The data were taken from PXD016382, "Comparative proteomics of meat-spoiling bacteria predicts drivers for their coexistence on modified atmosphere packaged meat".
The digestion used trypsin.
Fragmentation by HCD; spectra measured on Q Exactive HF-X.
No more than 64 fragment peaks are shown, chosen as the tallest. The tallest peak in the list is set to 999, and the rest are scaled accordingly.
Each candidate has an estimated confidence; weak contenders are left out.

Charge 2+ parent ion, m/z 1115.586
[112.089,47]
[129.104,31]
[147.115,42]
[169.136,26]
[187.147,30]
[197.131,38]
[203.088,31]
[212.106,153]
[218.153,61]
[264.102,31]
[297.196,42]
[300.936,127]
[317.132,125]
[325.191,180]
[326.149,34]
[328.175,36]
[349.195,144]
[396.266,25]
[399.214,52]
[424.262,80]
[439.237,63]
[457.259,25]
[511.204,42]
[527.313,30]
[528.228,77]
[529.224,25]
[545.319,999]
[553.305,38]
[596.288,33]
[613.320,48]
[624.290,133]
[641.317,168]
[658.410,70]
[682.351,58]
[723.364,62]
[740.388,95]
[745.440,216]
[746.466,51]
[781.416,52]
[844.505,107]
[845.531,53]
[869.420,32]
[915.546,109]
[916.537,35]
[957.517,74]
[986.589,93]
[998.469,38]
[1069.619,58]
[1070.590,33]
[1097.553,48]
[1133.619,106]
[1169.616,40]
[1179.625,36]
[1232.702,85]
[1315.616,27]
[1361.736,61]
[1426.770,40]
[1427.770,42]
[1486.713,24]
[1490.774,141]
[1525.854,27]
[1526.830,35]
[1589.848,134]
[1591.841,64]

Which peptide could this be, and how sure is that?
* MANPNIVEEVM(+15.99)AAVSIPVMAK (firm)

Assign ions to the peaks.
545.319 y5, 745.440 y7, 325.191 int(PNI), 641.317 b6, 212.106 int(NP), 349.195 y3, 1490.774 y14, 1589.848 y15, 624.290 b6-NH3, 317.132 b3, 915.546 y9, 844.505 y8, 1133.619 y11, 740.388 b7, 986.589 y10, 1232.702 y12, 424.262 int(PNIV), 528.228 b5, 957.517 y18++, 658.410 y6, 439.237 int(NPNI), 723.364 b7-NH3, 218.153 y2, 1361.736 y13, 682.351 int(PNIVEE), 1069.619 y11-CH4SO, 399.214 int(PVMA), 1097.553 b10, 613.320 a6, 147.115 y1, 511.204 b5-NH3, 1427.770 y14-CH4SO M+1, 1426.770 y14-CH4SO, 553.305 int(PNIVE), 998.469 b9, 197.131 int(PV), 328.175 int(PVM), 326.149 int(NPN), 869.420 b8, 203.088 b2, 129.104 y1-H2O, 1315.616 b12, 1525.854 y15-CH4SO, 169.136 int(PV-CO)